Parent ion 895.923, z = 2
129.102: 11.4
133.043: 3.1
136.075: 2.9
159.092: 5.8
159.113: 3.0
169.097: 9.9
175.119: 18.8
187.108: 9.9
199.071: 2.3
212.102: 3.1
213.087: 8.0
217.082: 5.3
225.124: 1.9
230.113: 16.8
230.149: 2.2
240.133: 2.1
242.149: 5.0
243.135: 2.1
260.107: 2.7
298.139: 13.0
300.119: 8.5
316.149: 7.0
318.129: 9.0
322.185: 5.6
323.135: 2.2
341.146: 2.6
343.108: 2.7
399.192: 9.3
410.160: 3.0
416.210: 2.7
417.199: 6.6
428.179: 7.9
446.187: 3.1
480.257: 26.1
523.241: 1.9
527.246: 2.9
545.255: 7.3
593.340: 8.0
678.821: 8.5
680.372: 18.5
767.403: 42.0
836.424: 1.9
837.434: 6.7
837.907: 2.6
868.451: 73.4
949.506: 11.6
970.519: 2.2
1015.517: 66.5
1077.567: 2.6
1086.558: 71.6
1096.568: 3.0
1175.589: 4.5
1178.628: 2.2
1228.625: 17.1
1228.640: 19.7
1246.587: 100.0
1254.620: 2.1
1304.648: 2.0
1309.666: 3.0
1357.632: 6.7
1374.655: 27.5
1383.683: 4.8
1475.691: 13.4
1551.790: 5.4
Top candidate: VSETQC[+57.0215]AFTSSLGTFR
Match confidence: confident, 99%
PTMs: carbamidomethylation on C6 | Formula: C76H119N21O27S | Theoretical neutral mass: 1789.8305 Da | Matched intensity: 79% | Bonds covered: 13 of 15 | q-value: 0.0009 | Precursor neutral mass: 1789.831 Da
Fragment annotation: imm(C(cam)) at 133.043, a2 at 159.113, b2-H2O at 169.097, y1 at 175.119, b2 at 187.108, SE-H2O internal at 199.071, TQ-H2O internal at 212.102, SE internal at 217.082, TQ internal at 230.113, b3-H2O at 298.139, SET-H2O internal at 300.119, b3 at 316.149, SET internal at 318.129, y2 at 322.185, b4-H2O at 399.192, b4 at 417.199, SETQ internal at 446.187, y4 at 480.257, b5-H2O at 527.246, b5 at 545.255, y5 at 593.340, y12-H2O^2 at 678.821, y6 at 680.372, y7 at 767.403, y8 at 868.451, y9 at 1015.517, y10 at 1086.558, y11 at 1246.587, y12-NH3 at 1357.632, y12 at 1374.655, y13 at 1475.691

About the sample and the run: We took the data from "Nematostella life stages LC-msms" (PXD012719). organism=Nematostella vectensis. The protein sample was treated with trypsin for digestion. Instrument used: Q Exactive. Fragment peaks have been charge-reduced to 1+ wherever their charge could be determined.